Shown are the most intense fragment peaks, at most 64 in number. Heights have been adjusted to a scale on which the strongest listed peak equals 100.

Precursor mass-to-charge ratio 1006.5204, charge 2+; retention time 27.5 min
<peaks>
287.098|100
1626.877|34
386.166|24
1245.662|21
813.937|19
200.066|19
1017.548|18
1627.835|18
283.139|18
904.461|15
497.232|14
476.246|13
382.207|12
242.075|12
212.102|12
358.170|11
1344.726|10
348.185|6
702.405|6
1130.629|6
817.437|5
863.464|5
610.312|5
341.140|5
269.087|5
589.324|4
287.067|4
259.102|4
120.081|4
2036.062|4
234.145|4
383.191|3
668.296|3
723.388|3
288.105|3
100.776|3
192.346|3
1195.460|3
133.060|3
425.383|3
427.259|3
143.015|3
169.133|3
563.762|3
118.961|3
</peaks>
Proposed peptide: (cam)-DNVPNAVDILSDILQNSK
How sure: tentative
Not ruled out: D(cam)NVPNAVDILSDILQNSK (speculative)
Annotation for the leading candidate:
mz,ion
212.102,int PN
234.145,y2
259.102,a2
269.087,b2-H2O
283.139,int PNA
287.098,b2
348.185,y3
358.170,a3
382.207,int VPNA
386.166,b3
476.246,y4
497.232,int PNAVD
589.324,y5
610.312,int PNAVDI
668.296,b6
702.405,y6
813.937,y15²⁺
817.437,y7
863.464,y16²⁺
904.461,y8
1017.548,y9
1130.629,y10
1245.662,y11
1344.726,y12
1626.877,y15

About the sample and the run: The study covers Dictyostelium discoideum and Salmonella enterica subsp. enterica serovar Typhimurium str. 14028S. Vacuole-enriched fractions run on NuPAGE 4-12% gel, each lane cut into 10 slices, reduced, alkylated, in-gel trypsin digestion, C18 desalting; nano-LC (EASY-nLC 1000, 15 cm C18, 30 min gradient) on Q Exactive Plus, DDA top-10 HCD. Conditions of this sample: fraction: gel slice 6. Enzymatic digestion was performed using trypsin. Fragmentation: HCD.